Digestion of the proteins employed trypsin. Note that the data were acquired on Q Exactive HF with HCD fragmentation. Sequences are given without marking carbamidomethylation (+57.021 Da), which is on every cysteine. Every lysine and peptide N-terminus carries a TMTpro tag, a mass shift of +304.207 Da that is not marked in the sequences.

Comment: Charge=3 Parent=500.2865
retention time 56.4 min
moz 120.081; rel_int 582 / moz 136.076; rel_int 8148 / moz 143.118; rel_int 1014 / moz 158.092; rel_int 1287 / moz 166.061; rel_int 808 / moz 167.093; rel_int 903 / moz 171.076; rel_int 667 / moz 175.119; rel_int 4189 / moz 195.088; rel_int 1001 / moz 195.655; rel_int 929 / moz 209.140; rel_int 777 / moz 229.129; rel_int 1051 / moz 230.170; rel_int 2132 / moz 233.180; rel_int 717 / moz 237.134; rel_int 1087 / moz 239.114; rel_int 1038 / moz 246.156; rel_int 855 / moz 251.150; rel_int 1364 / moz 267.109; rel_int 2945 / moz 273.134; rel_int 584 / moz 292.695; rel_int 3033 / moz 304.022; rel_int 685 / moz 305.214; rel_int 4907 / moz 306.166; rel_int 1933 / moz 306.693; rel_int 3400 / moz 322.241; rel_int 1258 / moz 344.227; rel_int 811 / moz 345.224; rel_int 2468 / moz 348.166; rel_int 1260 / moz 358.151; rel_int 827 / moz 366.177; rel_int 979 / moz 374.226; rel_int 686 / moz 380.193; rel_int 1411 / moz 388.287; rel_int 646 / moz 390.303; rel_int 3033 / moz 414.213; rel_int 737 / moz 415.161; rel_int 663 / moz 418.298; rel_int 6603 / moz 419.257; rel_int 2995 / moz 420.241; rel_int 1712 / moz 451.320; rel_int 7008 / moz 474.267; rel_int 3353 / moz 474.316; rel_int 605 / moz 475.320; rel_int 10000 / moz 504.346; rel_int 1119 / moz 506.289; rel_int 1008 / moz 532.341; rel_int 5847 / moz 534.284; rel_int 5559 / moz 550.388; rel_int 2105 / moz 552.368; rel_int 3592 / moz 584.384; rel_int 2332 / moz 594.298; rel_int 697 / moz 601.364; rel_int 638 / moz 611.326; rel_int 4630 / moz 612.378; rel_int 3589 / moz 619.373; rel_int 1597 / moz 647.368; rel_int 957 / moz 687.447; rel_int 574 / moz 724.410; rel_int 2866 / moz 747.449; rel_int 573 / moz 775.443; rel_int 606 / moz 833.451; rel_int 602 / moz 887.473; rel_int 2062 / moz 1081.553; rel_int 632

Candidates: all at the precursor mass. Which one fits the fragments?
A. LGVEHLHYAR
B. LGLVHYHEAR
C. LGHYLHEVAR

LGHYLHEVAR, labeled C.

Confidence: 99%
Marked peaks: 136.08 immonium Y, 158.09 y1-NH3, 167.09 internal GH-CO, 175.12 y1, 195.09 internal GH, 229.13 y2-NH3, 239.11 internal HE-CO, 246.16 y2, 251.15 internal LH, 267.11 internal HE, 305.21 intact tag, 306.17 y5²⁺, 306.69 b3²⁺, 345.22 y3, 348.17 internal HEV-H2O, 358.15 internal GHY, 366.18 internal HEV, 380.19 internal LHE, 390.30 a1, 414.21 internal HYL, 418.30 b1, 474.27 y4, 475.32 b2, 584.38 a3, 594.30 y5-NH3, 611.33 y5, 612.38 b3, 724.41 y6, 747.45 a4, 775.44 b4, 887.47 y7, 1081.55 y9